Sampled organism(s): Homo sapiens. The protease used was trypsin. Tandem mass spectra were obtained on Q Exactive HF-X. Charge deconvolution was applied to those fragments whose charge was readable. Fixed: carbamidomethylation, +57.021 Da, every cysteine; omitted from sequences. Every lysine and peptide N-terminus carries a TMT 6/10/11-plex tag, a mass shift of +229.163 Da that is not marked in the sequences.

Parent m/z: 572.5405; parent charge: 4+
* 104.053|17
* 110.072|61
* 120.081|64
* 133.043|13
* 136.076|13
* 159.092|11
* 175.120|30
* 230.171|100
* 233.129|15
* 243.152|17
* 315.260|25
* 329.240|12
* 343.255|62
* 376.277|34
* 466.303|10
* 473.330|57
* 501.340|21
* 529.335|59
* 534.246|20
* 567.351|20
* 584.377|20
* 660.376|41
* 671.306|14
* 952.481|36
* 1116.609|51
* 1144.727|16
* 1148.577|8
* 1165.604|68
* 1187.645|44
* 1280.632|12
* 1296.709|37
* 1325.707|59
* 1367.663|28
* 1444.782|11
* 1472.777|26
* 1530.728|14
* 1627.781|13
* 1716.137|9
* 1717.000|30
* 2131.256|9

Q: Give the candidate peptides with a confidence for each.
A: {"IWMPYSN(+0.98)GRPALHACQR": "high"}

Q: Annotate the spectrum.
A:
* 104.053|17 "imm(M)"
* 110.072|61 "imm(H)"
* 120.081|64 "n/a"
* 133.043|13 "imm(C(cam))"
* 136.076|13 "imm(Y)"
* 159.092|11 "imm(W)"
* 175.120|30 "y_1+"
* 230.171|100 "tag ion"
* 233.129|15 "n/a"
* 243.152|17 "n/a"
* 315.260|25 "a_1+"
* 329.240|12 "n/a"
* 343.255|62 "b_1+"
* 376.277|34 "n/a"
* 466.303|10 "n/a"
* 473.330|57 "n/a"
* 501.340|21 "a_2+"
* 529.335|59 "b_2+"
* 534.246|20 "y_4+"
* 567.351|20 "n/a"
* 584.377|20 "n/a"
* 660.376|41 "b_3+"
* 671.306|14 "y_5+"
* 952.481|36 "y_8+"
* 1116.609|51 "n/a"
* 1144.727|16 "n/a"
* 1148.577|8 "y_10-NH3+"
* 1165.604|68 "y_10+"
* 1187.645|44 "n/a"
* 1280.632|12 "y_11+"
* 1296.709|37 "n/a"
* 1325.707|59 "n/a"
* 1367.663|28 "y_12+"
* 1444.782|11 "n/a"
* 1472.777|26 "n/a"
* 1530.728|14 "y_13+"
* 1627.781|13 "y_14+"
* 1716.137|9 "n/a"
* 1717.000|30 "n/a"
* 2131.256|9 "n/a"

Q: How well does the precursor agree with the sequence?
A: Error in ppm: -1.1 (calculated m/z 572.5411).

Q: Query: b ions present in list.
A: b1, b2 and b3.